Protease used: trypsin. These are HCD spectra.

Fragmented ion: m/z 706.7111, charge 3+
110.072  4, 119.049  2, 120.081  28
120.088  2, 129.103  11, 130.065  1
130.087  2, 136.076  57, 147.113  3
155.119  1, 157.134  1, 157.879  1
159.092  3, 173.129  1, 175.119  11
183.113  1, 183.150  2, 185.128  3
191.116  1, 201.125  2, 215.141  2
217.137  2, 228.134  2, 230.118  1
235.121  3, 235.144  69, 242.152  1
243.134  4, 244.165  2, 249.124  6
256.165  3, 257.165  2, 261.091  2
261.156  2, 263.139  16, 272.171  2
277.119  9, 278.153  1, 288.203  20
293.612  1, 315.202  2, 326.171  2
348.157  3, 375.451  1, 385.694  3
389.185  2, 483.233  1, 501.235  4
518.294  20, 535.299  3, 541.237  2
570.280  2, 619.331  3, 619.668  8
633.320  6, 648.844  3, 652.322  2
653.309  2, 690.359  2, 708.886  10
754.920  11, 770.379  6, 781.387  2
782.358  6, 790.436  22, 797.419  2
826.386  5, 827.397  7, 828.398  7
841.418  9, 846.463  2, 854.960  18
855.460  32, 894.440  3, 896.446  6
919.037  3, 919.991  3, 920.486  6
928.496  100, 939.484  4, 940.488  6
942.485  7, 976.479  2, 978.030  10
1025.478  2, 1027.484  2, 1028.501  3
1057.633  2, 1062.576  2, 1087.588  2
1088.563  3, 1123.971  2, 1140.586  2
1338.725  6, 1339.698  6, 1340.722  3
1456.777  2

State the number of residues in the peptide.
Residue count: 17.

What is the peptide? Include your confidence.
YVFEAVIRWIAHDTEIR
P(correct): 99%
Runners-up: none close

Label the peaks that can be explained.
y1 (175.12) | y2 (288.20) | y4 (518.29) | y5 (633.32) | y6 (770.38) | y6 2+ (385.69) | y7 (841.42) | y9 (1140.59) | y10 2+ (648.84) | y12 2+ (754.92) | y13 2+ (790.44) | y14 2+ (854.96) | y15 2+ (928.50) | y15 3+ (619.33) | y16 2+ (978.03) | b2 (263.14) | a2 (235.14) | internal IA-CO (157.13) | internal IA (185.13) | internal EI-CO (215.14) | internal EI (243.13) | internal FE-CO (249.12) | internal FE (277.12) | internal FEA (348.16) | imm H (110.07) | imm F (120.08) | imm Y (136.08) | imm W (159.09) | y14 2+ M+1 (855.46)